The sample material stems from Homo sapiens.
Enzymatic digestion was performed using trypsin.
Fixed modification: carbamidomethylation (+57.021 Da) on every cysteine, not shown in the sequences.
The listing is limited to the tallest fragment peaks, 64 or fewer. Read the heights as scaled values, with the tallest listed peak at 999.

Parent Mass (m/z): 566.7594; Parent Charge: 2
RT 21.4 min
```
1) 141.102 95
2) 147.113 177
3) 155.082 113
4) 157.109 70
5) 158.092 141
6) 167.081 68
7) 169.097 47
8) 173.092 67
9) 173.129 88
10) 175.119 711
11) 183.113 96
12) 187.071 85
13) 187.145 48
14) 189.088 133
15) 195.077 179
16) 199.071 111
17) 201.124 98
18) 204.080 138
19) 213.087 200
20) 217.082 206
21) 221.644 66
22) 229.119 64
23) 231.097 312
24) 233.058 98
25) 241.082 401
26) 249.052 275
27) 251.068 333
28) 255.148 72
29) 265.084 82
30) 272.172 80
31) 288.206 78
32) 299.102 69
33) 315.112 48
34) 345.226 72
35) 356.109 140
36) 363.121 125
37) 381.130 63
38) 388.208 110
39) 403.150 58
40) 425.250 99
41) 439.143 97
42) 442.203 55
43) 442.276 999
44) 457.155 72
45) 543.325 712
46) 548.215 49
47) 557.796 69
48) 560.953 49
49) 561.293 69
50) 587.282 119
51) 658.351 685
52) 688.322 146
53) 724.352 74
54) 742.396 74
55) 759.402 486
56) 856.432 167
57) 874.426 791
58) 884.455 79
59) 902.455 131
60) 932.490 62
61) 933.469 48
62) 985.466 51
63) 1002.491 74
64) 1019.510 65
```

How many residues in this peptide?
Its length is 10 residues.

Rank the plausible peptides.
1. EEDTDTPGLR - very high, 99%

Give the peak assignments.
{"int(PG)": 155.08, "y1-H2O": 157.11, "y1-NH3": 158.09, "y1": 175.12, "int(DT-CO)": 189.09, "int(DT-H2O)": 199.07, "int(DT)": 217.08, "a2": 231.10, "b2-H2O": 241.08, "y5++": 272.17, "y2": 288.21, "y3": 345.23, "b3-H2O": 356.11, "y4-NH3": 425.25, "y4": 442.28, "b4-H2O": 457.16, "y5": 543.33, "y6": 658.35, "y7": 759.40, "y8": 874.43, "y9-H2O": 985.47}

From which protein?
Rho guanine nucleotide exchange factor 17 (ARHGEF17, Q96PE2), residues 30 to 39.

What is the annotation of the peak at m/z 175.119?
m/z 175.119 represents y1, namely the last residue (R), charge 1+.

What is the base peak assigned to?
It is y4 at m/z 442.276: the last 4 residues (PGLR), charge 1+.